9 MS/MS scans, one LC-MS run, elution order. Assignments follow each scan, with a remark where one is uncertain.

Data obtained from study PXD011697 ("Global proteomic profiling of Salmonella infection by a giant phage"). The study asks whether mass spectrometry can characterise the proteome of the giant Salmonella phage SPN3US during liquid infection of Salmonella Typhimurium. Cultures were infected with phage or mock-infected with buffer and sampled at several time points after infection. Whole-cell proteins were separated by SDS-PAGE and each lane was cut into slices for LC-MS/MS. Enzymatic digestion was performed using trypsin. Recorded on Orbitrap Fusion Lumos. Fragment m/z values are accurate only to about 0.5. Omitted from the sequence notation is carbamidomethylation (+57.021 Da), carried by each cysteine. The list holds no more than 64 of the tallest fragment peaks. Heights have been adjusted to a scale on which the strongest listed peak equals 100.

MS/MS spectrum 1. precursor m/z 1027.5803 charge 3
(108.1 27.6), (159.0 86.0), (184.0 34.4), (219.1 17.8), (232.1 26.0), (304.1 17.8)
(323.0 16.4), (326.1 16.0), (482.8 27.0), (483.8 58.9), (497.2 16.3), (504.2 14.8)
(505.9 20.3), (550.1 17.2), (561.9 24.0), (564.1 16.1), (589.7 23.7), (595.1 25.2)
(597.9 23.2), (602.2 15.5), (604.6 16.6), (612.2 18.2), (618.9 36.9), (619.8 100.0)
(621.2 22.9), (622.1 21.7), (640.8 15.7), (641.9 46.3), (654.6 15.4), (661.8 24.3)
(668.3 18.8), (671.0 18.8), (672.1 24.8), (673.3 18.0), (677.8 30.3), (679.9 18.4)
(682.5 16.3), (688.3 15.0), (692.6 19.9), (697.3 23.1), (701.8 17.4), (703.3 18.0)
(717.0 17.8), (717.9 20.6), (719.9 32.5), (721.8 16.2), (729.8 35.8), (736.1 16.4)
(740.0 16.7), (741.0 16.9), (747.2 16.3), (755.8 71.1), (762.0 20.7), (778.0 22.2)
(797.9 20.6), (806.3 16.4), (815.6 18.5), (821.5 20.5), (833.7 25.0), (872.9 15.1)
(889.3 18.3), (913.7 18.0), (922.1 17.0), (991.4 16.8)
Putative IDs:
* EKTLPAVVERAAAYADEALAWLKPAGLVK, probability 0.45
Measured neutral mass: 3079.719 Da
Peaks accounted for:
755.8,y14++
872.9,y16++
597.9,b11++
821.5,b8-NH3+
159.0,imm W

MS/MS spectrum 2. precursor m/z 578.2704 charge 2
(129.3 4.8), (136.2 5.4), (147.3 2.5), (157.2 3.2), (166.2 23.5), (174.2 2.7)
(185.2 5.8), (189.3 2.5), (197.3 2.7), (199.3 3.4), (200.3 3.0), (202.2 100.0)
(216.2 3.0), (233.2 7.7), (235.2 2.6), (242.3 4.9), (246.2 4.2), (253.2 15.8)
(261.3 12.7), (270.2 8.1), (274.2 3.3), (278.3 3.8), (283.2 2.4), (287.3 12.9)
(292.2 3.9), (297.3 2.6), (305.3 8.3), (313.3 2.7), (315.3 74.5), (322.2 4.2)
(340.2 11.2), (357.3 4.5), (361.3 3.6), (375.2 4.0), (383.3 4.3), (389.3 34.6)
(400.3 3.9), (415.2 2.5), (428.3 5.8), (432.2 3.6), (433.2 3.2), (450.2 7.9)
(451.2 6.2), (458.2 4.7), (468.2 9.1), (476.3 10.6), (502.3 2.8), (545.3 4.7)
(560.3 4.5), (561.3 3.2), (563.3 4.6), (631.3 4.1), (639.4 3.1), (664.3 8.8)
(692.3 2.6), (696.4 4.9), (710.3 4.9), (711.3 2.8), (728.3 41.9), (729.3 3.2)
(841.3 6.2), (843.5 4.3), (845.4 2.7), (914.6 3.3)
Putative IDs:
* SNILPYQSSM(+15.99), probability 0.99
Measured neutral mass: 1154.526 Da
Peaks accounted for:
166.2,y1+
253.2,y2+
340.2,y3+
468.2,y4+
631.3,y5+
728.3,y6+
202.2,b2+
315.3,b3+
428.3,b4+
235.2,y2-H2O+
322.2,y3-H2O+
450.2,y4-H2O+
710.3,y6-H2O+
185.2,b2-NH3+
297.3,b3-H2O+
174.2,a2+
287.3,a3+
400.3,a4+
136.2,imm Y
729.3,y6+ isotope

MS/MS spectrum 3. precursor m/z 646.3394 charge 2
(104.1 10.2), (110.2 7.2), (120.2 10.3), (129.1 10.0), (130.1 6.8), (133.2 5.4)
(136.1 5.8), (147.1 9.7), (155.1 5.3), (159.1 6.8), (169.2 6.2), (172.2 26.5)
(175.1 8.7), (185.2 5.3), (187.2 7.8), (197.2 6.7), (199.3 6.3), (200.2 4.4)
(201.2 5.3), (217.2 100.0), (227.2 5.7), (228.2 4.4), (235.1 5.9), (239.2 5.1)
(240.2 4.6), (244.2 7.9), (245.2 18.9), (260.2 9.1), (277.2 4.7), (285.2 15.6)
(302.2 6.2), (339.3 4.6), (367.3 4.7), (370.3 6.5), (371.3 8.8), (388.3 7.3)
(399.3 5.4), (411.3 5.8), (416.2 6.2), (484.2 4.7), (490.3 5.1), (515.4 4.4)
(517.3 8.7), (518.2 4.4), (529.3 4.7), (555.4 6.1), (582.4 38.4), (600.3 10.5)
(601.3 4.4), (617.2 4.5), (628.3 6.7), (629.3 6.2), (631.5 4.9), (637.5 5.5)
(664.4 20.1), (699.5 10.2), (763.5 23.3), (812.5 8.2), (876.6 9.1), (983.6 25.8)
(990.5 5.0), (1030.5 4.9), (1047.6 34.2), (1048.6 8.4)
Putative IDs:
* MIGNLVM(+15.99)EQLK, probability 0.99
Measured neutral mass: 1290.664 Da
Peaks accounted for:
147.1,y1+
260.2,y2+
517.3,y4+
664.4,y5+
763.5,y6+
876.6,y7+
990.5,y8+
1047.6,y9+
245.2,b2+
302.2,b3+
416.2,b4+
529.3,b5+
628.3,b6+
129.1,y1-H2O+
370.3,y3-H2O+
371.3,y3-NH3+
1030.5,y9-NH3+
227.2,b2-H2O+
399.3,b4-NH3+
217.2,a2+
637.5,p-H2O++
1048.6,y9+ isotope

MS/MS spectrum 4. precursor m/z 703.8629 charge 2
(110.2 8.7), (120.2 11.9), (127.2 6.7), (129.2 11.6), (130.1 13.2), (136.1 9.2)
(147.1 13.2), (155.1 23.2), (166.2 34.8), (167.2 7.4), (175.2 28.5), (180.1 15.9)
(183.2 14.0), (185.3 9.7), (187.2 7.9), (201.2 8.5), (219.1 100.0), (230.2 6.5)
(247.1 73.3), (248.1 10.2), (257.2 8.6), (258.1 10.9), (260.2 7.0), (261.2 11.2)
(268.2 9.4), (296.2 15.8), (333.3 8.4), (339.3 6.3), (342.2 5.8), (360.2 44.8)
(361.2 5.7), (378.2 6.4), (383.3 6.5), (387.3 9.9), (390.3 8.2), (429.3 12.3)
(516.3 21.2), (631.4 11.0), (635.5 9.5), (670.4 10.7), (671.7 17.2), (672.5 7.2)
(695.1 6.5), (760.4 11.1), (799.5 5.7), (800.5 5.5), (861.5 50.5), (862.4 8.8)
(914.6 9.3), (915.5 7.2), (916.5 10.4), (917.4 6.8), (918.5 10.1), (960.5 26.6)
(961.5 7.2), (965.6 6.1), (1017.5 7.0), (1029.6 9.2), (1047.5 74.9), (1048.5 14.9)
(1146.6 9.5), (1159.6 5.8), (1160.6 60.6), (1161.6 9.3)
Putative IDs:
* M(+15.99)VLSVTEDELVR, probability 0.99
Measured neutral mass: 1405.711 Da
Peaks accounted for:
175.2,y1+
387.3,y3+
516.3,y4+
631.4,y5+
760.4,y6+
861.5,y7+
960.5,y8+
1047.5,y9+
1160.6,y10+
247.1,b2+
360.2,b3+
257.2,y2-NH3+
1029.6,y9-H2O+
230.2,b2-NH3+
342.2,b3-H2O+
429.3,b4-H2O+
120.2,a1+
219.1,a2+
695.1,p-H2O++
361.2,b3+ isotope
862.4,y7+ isotope
961.5,y8+ isotope
1048.5,y9+ isotope
1161.6,y10+ isotope

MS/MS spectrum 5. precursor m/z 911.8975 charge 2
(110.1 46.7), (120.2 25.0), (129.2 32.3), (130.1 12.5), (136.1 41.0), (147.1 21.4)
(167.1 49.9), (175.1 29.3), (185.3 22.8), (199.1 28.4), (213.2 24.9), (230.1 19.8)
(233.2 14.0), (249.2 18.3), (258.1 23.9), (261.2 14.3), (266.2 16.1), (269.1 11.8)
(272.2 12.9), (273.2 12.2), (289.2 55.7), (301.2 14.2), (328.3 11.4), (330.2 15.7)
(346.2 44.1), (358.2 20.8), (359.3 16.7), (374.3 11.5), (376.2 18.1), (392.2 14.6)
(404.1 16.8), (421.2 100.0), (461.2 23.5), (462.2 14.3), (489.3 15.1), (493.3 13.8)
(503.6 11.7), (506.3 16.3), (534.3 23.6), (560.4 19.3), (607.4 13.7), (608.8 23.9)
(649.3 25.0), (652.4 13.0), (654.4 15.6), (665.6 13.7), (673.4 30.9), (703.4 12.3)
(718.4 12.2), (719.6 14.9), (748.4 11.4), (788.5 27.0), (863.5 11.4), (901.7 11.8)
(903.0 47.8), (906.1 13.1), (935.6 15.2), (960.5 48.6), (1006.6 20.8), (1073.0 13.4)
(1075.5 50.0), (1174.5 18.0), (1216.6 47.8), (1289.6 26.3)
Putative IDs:
* CPYLDVDGDDLVGDNR, probability 0.99
Measured neutral mass: 1821.780 Da
Peaks accounted for:
175.1,y1+
289.2,y2+
404.1,y3+
461.2,y4+
560.4,y5+
673.4,y6+
788.5,y7+
960.5,y9+
1075.5,y10+
1174.5,y11+
1289.6,y12+
258.1,b2+
421.2,b3+
534.3,b4+
649.3,b5+
748.4,b6+
863.5,b7+
272.2,y2-NH3+
230.1,a2+
506.3,a4+
903.0,p-H2O++
136.1,imm Y

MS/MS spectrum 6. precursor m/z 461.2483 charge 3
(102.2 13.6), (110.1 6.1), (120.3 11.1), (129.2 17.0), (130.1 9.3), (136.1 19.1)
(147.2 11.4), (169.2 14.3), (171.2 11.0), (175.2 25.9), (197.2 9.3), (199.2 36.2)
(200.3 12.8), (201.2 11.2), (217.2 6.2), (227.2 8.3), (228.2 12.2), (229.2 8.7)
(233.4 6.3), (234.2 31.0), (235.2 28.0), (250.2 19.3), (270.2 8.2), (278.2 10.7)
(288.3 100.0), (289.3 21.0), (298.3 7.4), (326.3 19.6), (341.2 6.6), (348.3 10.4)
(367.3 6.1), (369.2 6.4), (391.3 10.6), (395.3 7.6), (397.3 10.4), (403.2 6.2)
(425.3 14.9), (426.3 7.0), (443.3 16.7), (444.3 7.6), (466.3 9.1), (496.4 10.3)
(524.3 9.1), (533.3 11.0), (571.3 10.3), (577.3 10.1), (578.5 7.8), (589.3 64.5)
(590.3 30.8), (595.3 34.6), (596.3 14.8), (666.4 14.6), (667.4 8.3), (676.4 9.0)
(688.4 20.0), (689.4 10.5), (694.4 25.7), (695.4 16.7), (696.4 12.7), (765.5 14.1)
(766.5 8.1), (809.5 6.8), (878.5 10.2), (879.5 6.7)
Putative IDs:
* APTPVEVVEGDIR, probability 0.99
Measured neutral mass: 1380.723 Da
Peaks accounted for:
175.2,y1+
288.3,y2+
403.2,y3+
589.3,y5+
688.4,y6+
169.2,b2+
270.2,b3+
367.3,b4+
466.3,b5+
595.3,b6+
298.3,b6++
694.4,b7+
397.3,b8++
571.3,y5-H2O+
577.3,b6-H2O+
676.4,b7-H2O+
590.3,y5+ isotope
596.3,b6+ isotope
689.4,y6+ isotope

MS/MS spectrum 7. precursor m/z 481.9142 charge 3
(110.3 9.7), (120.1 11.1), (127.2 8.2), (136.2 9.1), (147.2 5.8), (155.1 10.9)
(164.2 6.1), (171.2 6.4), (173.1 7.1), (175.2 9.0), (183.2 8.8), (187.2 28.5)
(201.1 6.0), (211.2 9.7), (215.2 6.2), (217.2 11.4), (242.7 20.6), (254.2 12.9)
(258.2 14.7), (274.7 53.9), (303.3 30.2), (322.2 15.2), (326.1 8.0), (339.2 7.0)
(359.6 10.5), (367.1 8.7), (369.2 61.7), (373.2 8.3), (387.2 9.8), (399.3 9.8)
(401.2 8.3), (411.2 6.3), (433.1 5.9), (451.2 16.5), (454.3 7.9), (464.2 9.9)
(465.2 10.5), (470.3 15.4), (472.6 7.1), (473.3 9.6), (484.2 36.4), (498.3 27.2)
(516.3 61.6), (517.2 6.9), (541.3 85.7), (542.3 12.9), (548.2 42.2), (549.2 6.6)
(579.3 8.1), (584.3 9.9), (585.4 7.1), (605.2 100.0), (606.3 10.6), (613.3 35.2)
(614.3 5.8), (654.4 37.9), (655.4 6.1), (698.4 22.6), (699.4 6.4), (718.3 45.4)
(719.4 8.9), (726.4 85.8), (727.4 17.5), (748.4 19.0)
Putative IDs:
* FPGVDPLLGPEM(+15.99)R, probability 0.99
Measured neutral mass: 1442.721 Da
Peaks accounted for:
175.2,y1+
322.2,y2+
451.2,y3+
548.2,y4+
274.7,y4++
605.2,y5+
303.3,y5++
718.3,y6+
359.6,y6++
401.2,b4+
516.3,b5+
613.3,b6+
726.4,b7+
498.3,b5-H2O+
411.2,b8-H2O++
373.2,a4+
120.1,imm F
517.2,b5+ isotope
549.2,y4+ isotope
606.3,y5+ isotope
614.3,b6+ isotope
719.4,y6+ isotope
727.4,b7+ isotope

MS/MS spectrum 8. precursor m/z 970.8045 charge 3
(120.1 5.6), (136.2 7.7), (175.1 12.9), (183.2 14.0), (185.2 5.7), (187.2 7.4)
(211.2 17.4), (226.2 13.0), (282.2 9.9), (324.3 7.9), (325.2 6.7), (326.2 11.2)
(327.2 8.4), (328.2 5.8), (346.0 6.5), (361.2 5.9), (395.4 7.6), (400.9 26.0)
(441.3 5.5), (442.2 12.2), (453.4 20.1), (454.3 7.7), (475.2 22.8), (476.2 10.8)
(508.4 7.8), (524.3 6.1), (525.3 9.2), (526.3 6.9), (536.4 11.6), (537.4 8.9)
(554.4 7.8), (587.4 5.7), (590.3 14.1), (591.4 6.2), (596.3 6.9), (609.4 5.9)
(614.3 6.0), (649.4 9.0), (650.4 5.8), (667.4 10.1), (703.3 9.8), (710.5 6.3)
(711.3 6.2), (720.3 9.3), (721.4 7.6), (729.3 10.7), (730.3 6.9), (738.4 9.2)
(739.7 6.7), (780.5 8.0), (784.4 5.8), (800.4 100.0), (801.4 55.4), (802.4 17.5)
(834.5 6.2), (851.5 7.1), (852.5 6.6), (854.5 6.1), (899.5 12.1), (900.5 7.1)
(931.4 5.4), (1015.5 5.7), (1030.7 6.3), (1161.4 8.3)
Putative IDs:
* LAPLLETLPQTDTADSDDDVPLDNWR, probability 0.98
Measured neutral mass: 2909.392 Da
Peaks accounted for:
175.1,y1+
361.2,y2+
475.2,y3+
590.3,y4+
703.3,y5+
800.4,y6+
400.9,y6++
899.5,y7+
185.2,b2+
282.2,b3+
395.4,b4+
508.4,b5+
738.4,b7+
851.5,b8+
1161.4,b22++
720.3,b7-H2O+
609.4,a6+
591.4,y4+ isotope
801.4,y6+ isotope
900.5,y7+ isotope

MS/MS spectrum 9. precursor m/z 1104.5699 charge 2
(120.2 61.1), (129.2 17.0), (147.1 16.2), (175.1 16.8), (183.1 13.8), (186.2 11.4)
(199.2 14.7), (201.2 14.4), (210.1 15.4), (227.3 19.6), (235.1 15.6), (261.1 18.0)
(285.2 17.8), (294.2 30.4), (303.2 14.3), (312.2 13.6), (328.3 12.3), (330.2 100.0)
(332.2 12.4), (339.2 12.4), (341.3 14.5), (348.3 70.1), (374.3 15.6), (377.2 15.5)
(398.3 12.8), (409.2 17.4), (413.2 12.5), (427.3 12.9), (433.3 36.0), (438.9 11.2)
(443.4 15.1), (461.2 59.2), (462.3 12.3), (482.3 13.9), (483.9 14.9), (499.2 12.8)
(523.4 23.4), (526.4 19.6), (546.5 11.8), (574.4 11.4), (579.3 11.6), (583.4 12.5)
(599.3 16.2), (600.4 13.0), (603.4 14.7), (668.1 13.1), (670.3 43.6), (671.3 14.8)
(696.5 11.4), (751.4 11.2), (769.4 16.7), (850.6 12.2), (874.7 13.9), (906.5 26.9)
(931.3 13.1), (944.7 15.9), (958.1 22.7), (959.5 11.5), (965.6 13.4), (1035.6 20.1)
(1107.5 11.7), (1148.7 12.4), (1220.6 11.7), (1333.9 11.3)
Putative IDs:
* ISFLIDADGKIEHVFNDFK, probability 0.99
Measured neutral mass: 2207.125 Da
Peaks accounted for:
147.1,y1+
294.2,y2+
409.2,y3+
523.4,y4+
670.3,y5+
769.4,y6+
906.5,y7+
1035.6,y8+
1148.7,y9+
1333.9,y11+
874.7,y15++
931.3,y16++
201.2,b2+
348.3,b3+
461.2,b4+
574.4,b5+
129.2,y1-H2O+
183.1,b2-H2O+
330.2,b3-H2O+
443.4,b4-H2O+
433.3,a4+
546.5,a5+
751.4,y6-H2O+ or y13-H2O++
120.2,imm F
462.3,b4+ isotope